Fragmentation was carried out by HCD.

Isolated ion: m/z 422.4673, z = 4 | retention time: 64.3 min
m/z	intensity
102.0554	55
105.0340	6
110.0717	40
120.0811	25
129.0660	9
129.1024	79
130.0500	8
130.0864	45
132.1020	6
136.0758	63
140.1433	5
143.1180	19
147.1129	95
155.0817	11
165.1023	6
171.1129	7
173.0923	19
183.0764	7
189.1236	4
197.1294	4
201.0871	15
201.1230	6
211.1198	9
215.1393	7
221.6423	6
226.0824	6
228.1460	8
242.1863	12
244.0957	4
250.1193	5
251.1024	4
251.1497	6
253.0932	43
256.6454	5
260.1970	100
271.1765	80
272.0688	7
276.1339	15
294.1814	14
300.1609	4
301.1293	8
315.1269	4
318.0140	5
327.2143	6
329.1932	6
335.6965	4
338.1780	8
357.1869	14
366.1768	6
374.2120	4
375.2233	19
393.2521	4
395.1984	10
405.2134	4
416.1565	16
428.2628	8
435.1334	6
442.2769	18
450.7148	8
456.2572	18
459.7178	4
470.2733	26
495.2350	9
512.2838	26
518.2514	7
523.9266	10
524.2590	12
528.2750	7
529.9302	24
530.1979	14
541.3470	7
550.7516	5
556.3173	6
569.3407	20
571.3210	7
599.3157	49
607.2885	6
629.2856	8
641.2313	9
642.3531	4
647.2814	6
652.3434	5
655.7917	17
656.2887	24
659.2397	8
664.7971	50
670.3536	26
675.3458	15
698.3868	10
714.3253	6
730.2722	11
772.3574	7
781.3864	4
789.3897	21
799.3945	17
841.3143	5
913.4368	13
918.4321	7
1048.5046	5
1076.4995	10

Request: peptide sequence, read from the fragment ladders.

The precursor appears at m/z 422.4673 with charge 4+; its neutral mass is 1685.840 Da.

y series read C-terminus first; origin at water plus a proton (19.018):
y1 147.1129: +128.0951 = K
y2 260.1970: +113.0841 = L/I
y3 375.2233: +115.0263 = D
y4 512.2838: +137.0605 = H
y5 675.3458: +163.0620 = Y
y6 789.3897: +114.0439 = N
y7 918.4321: +129.0424 = E
Interval from the last y ion to the full peptide (MH+): 768.42 = an unresolved gap

Reading from the N-terminal end, the b series starts at a proton (1.007):
b2 171.1129: +170.1056 = a mass that would fit A + V, or G + L/I
b3 327.2143: +156.1014 = R
b4 456.2572: +129.0429 = E
b5 569.3407: +113.0835 = L/I
b6 698.3868: +129.0461 = E

Between the cleavages of b 698.3868 and y 918.4321, by the precursor mass: 71.04 = A

Putting the steps together: {170.1056}RELEAENYHDLK. This is not a full sequence. Leu and Ile weigh the same, so both are written L.

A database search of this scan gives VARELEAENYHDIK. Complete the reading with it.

VA accounts for the 170.1056 gap (calc. 170.106).
The whole peptide comes to 1685.837 Da, against 1685.840 measured.

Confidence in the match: 0.99
Annotation: 147.11 y1, 260.20 y2, 375.22 y3, 512.28 y4, 256.65 y4 2+, 675.35 y5, 338.18 y5 2+, 789.39 y6, 395.20 y6 2+, 918.43 y7, 459.72 y7 2+, 495.24 y8 2+, 529.93 y13 3+, 171.11 b2, 327.21 b3, 456.26 b4, 569.34 b5, 698.39 b6, 714.33 b12 2+, 129.10 y1-H2O, 130.09 y1-NH3, 242.19 y2-H2O, 772.36 y6-NH3, 450.71 y7-H2O 2+, 550.75 y9-H2O 2+, 143.12 a2, 428.26 a4, 541.35 a5, 357.19 int. ARE, 366.18 int. HDI, 416.16 int. YHD, 470.27 int. AREL, 528.28 int. RELE, 530.20 int. NYHD, 102.06 Imm-E, 110.07 Imm-H, 136.08 Imm-Y